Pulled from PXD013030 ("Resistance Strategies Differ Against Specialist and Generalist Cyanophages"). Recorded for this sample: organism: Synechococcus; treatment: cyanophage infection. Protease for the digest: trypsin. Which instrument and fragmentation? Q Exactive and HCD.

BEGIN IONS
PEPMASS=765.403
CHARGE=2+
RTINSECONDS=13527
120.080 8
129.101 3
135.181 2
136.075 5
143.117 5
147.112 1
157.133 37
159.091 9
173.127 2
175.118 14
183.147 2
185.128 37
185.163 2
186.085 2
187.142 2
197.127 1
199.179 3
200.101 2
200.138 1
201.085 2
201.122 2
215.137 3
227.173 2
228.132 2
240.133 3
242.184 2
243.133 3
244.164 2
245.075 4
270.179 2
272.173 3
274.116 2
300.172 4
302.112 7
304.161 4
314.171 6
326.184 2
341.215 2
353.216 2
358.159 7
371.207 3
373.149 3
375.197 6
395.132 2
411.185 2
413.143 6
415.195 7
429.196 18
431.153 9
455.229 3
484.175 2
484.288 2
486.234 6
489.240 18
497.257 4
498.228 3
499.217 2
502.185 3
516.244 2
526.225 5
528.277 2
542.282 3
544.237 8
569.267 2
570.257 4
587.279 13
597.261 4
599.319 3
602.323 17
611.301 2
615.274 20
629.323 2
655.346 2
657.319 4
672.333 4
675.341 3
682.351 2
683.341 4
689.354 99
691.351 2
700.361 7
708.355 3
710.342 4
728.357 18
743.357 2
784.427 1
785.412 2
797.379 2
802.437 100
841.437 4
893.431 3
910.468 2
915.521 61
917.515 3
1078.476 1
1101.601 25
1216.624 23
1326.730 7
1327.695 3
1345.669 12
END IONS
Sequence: ALEDWLISLNAER
Reliability: 99%
PTMs: none | Matched intensity: 81% | Stretches of unproven order: A1-L2
Matched peaks: y1+ +R at 175.118, y2+ +E at 304.161, y3+ +A at 375.197, y4+ +N at 489.240, y5+ +L at 602.323, y6+ +S at 689.354, y7+ +I at 802.437, y8+ +L at 915.521, y9+ +W at 1101.601, y10+ +D at 1216.624, y11+ +E at 1345.669, b2+ +AL at 185.128, b3+ +E at 314.171, b4+ +D at 429.196, b5+ +W at 615.274, b6+ +L at 728.357, b7+ +I at 841.437, y6-NH3+ at 672.333, y7-H2O+ at 784.427, y7-NH3+ at 785.412, b4-H2O+ at 411.185, b5-H2O+ at 597.261, b6-H2O+ at 710.342, b8-H2O+ at 910.468, a2+ at 157.133, a5+ at 587.279, a6+ at 700.361, IS-CO internal at 173.127, NA internal at 186.085, LI-CO internal at 199.179, LN-CO internal at 200.138, AE internal at 201.085, IS internal at 201.122, LE-CO internal at 215.137, LI internal at 227.173, LN internal at 228.132, LE internal at 243.133, ED internal at 245.075, WL-CO internal at 272.173, DW-CO internal at 274.116, WL internal at 300.172, DW internal at 302.112, LED internal at 358.159, EDW-H2O internal at 413.143, DWL internal at 415.195, EDW internal at 431.153, DWLI internal at 528.277, LEDW internal at 544.237, W immonium at 159.091